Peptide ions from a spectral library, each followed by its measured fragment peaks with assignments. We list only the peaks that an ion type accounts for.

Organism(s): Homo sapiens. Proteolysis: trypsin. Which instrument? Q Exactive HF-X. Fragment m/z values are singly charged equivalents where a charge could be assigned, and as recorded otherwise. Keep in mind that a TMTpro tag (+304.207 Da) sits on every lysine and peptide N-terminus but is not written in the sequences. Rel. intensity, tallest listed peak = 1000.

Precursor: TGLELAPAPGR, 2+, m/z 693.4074
112.087; 65 "immonium R-NH3"
157.109; 31 "y1-H2O"
158.093; 83 "y1-NH3"
175.119; 339 "y1"
215.114; 47 "y2-NH3"
300.156; 37 "internal GLE"
305.214; 161 "whole tag"
312.167; 577 "y3-NH3"
329.194; 220 "y3"
378.268; 32 "a1"
383.206; 36 "y4-NH3"
400.232; 24 "y4"
406.263; 121 "b1"
463.285; 77 "b2"
480.257; 154 "y5-NH3"
497.284; 344 "y5"
548.374; 76 "a3"
551.295; 43 "y6-NH3"
568.321; 152 "y6"
576.369; 126 "b3"
677.417; 43 "a4"
681.405; 407 "y7"
705.412; 410 "b4"
790.503; 46 "a5"
810.448; 78 "y8"
818.496; 275 "b5"
889.534; 274 "b6"
923.533; 42 "y9"
980.554; 208 "y10"
1057.627; 42 "b8"
1385.809; 1000 "precursor"
P(correct): 0.99

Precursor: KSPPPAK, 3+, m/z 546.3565
305.214; 364 "whole tag"
310.209; 98 "y3++"
369.262; 167 "b1++"
407.264; 46 "y5++"
451.321; 390 "y1"
461.304; 100 "b3++"
522.358; 135 "y2"
619.411; 596 "y3"
716.464; 1000 "y4"
737.517; 168 "b1"
796.557; 39 "a2"
806.541; 40 "b2-H2O"
813.517; 706 "y5"
824.549; 526 "b2"
893.610; 89 "a3"
900.549; 201 "y6"
P(correct): 0.99

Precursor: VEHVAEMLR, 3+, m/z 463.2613
110.072; 1000 "immonium H"
112.087; 20 "immonium R-NH3"
143.118; 17 "internal VA-CO"
158.092; 46 "y1-NH3"
171.113; 27 "internal VA"
173.092; 12 "internal AE-CO"
175.119; 204 "y1"
201.087; 75 "internal AE"
209.140; 36 "internal HV-CO"
217.137; 38 "internal ML-CO"
237.135; 18 "internal HV"
245.132; 25 "internal ML"
249.098; 32 "internal EH-H2O"
261.090; 18 "internal EM"
267.109; 48 "internal EH"
271.176; 86 "y2-NH3"
288.203; 24 "y2"
300.155; 41 "internal VAE"
305.214; 43 "whole tag"
332.128; 59 "internal AEM"
366.177; 15 "internal EHV"
376.288; 66 "a1"
402.217; 48 "y3-NH3"
404.283; 221 "b1"
419.243; 109 "y3"
420.749; 20 "b5++"
431.195; 10 "internal VAEM"
445.212; 11 "internal AEML"
505.331; 72 "a2"
530.276; 14 "y4-H2O"
533.326; 684 "b2"
548.286; 90 "y4"
602.296; 21 "y5-NH3"
619.323; 485 "y5"
642.390; 81 "a3"
652.374; 15 "b3-H2O"
670.385; 383 "b3"
718.392; 223 "y6"
769.453; 30 "b4"
855.451; 67 "y7"
969.533; 21 "b6"
984.494; 48 "y8"
P(correct): 0.99